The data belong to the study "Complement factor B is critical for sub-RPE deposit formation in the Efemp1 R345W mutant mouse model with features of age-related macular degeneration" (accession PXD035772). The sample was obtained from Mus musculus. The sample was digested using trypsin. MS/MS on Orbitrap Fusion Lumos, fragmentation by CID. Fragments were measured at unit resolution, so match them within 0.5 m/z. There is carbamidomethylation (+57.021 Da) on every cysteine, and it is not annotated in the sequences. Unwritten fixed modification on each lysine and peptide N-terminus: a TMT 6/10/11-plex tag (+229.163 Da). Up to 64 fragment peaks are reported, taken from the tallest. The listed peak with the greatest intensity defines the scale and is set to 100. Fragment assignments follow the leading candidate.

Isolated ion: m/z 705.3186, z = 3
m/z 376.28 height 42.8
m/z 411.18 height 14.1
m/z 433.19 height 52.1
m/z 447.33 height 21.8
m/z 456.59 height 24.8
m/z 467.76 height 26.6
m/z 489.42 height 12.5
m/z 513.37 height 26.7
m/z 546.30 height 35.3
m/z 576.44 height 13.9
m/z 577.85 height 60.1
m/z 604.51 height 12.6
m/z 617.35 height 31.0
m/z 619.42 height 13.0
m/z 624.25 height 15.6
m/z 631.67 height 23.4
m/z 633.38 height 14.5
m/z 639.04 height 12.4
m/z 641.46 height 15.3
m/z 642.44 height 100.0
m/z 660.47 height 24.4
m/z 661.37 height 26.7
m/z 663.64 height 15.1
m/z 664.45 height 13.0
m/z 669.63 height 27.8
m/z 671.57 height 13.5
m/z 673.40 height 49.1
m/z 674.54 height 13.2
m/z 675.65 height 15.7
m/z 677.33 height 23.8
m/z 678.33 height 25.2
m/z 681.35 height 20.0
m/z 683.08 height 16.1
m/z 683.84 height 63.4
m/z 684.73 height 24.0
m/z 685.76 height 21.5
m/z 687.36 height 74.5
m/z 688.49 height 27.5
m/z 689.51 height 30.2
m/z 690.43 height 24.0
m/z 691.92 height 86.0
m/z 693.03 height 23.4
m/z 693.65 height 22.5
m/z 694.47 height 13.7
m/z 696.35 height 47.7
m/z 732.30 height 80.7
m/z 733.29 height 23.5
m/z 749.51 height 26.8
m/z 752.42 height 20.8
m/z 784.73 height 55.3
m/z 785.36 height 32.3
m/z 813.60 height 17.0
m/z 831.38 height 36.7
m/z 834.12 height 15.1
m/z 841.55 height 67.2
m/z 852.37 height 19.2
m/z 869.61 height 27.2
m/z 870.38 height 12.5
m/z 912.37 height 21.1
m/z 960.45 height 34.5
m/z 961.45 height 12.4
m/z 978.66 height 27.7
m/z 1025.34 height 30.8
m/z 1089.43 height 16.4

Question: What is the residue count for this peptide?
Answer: 15 residues in total.

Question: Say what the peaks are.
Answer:
- y3 +EER, 433.19
- y4 +L, 546.30
- y5 +A, 617.35
- y6 +D, 732.30
- y7 +V, 831.38
- y8 +E, 960.45
- y9 +E, 1089.43
- b3 +CSM(ox), 624.25
- b4 +Q, 752.42
- b5 +C, 912.37
- b6 +L, 1025.34
- b7++ +E, 577.85
- b8++ +E, 642.44
- b9++ +V, 691.92
- b10++ +D, 749.51
- b11++ +A, 784.73
- b12++ +L, 841.55
- b8-H2O++, 633.38
- y6 isotope, 733.29
- y8 isotope, 961.45

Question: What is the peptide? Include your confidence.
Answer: CSM(ox)QCLEEVDALEER
Estimated confidence: 0.99